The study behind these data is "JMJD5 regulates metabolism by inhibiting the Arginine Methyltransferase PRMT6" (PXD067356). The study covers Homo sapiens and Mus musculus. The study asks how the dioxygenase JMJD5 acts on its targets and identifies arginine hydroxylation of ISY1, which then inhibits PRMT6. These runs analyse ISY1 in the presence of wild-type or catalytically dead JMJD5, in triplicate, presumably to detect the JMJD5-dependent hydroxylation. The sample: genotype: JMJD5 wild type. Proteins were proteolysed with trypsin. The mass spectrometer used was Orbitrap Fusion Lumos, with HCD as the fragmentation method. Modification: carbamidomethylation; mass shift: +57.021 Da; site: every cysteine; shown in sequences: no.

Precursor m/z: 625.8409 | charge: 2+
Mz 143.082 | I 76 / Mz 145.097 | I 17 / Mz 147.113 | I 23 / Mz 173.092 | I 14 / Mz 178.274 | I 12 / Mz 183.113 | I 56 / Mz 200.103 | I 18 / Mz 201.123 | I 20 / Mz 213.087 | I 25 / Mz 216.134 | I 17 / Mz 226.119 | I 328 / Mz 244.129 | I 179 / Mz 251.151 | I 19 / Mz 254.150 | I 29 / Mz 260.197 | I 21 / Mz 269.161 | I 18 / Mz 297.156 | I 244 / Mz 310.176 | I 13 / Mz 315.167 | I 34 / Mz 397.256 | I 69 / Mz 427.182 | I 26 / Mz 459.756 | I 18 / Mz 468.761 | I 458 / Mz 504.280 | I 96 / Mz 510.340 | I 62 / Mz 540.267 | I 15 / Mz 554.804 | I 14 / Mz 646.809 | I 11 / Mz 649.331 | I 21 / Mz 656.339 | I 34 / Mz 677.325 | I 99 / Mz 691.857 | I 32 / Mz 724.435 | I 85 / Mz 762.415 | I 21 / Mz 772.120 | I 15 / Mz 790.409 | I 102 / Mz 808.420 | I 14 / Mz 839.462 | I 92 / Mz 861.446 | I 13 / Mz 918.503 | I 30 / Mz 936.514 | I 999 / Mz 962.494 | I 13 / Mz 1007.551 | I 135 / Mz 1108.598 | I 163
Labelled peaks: 147.113 -> y1 +K, 260.197 -> y2 +L, 397.256 -> y3 +H, 510.340 -> y4 +L, 724.435 -> y6 +VD, 839.462 -> y7 +D, 936.514 -> y8 +P, 468.761 -> y8²⁺, 1007.551 -> y9 +A, 504.280 -> y9²⁺, 1108.598 -> y10 +T, 554.804 -> y10²⁺, 143.082 -> b1 +(+43.01)-V, 244.129 -> b2 +T, 315.167 -> b3 +A, 918.503 -> y8-H2O, 459.756 -> y8-H2O²⁺, 226.119 -> b2-H2O, 297.156 -> b3-H2O, 216.134 -> a2, 145.097 -> int TA-CO, 173.092 -> int TA, 213.087 -> int PD, 251.151 -> int LH, 427.182 -> int PDVD, 540.267 -> int PDVDL, 677.325 -> int PDVDLH
ID: (+43.01)-VTAPDVDLHLK
Assignment confidence: 80%
Precursor neutral mass: 1249.667 Da